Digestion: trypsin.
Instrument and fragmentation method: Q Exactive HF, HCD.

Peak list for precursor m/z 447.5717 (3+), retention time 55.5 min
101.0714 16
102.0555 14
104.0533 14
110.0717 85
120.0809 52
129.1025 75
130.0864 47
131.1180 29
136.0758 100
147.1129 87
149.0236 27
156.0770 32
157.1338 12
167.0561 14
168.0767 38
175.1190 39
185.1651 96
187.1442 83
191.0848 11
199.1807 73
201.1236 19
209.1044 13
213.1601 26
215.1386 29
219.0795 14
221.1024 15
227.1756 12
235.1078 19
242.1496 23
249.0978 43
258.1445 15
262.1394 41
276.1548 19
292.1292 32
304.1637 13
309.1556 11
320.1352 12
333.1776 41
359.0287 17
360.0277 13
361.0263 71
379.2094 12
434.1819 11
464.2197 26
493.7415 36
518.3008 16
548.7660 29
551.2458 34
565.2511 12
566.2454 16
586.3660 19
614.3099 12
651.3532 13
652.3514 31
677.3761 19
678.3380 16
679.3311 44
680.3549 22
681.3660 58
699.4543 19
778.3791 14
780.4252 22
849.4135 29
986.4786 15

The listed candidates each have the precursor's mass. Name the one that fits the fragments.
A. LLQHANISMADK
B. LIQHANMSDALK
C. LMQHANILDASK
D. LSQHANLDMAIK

Pick A, LLQHANISMADK. b and y ion matches: 12 for A, 8 for B, 2 for C and 3 for D.

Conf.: 0.99
Fragment annotation: 101.07 immonium Q, 104.05 immonium M, 110.07 immonium H, 129.10 y(1)-18, 130.09 y(1)-17, 147.11 y(1), 199.18 a(2), 227.18 b(2), 262.14 y(2), 333.18 y(3), 379.21 internal LQH, 464.22 y(4), 493.74 y(9)^2, 548.77 y(10)-18^2, 551.25 y(5), 614.31 y(11)^2, 677.38 b(6), 778.38 y(7), 849.41 y(8), 986.48 y(9)